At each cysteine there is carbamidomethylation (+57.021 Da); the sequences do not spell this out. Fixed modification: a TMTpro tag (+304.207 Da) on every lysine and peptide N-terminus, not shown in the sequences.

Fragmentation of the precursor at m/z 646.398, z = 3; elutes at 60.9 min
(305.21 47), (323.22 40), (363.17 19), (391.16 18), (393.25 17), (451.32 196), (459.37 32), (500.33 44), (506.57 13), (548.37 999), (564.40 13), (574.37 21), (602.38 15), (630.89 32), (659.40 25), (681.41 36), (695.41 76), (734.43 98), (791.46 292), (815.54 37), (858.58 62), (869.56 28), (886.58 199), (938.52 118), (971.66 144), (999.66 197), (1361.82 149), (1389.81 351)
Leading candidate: RGLALALFGGEPK (confident)
Modified residues: only the fixed ones
Calculated mass: 1936.1755 Da
Matched intensity: 94%
Bonds covered: 8 of 12
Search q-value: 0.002
Protein: DNA replication licensing factor MCM2 (MCM2, P49736)
Protein's organism: Homo sapiens
Residues the ladder does not order: R1-L5
Peak identities:
- cleaved tag, 305.21
- int FGGE, 391.16
- y1, 451.32
- b7^2, 500.33
- y2, 548.37
- b9^2, 602.38
- b10^2, 630.89
- y3-H2O, 659.40
- b11^2, 695.41
- y4, 734.43
- y5, 791.46
- b5, 815.54
- a6, 858.58
- b6-NH3, 869.56
- b6, 886.58
- y6, 938.52
- a7, 971.66
- b7, 999.66
- a11, 1361.82
- b11, 1389.81

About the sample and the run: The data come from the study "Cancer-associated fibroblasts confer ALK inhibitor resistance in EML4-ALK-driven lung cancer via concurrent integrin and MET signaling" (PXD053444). This one is from Homo sapiens. The sample: run type: fraction series; extract: whole proteome (no phospho-enrichment); tmt channels: vehicle (DMSO) or ALK inhibitor (AL1), monoculture or coculture with fibroblasts, 4 replicates each; fraction: 10. The digestion used trypsin. MS used: Q Exactive.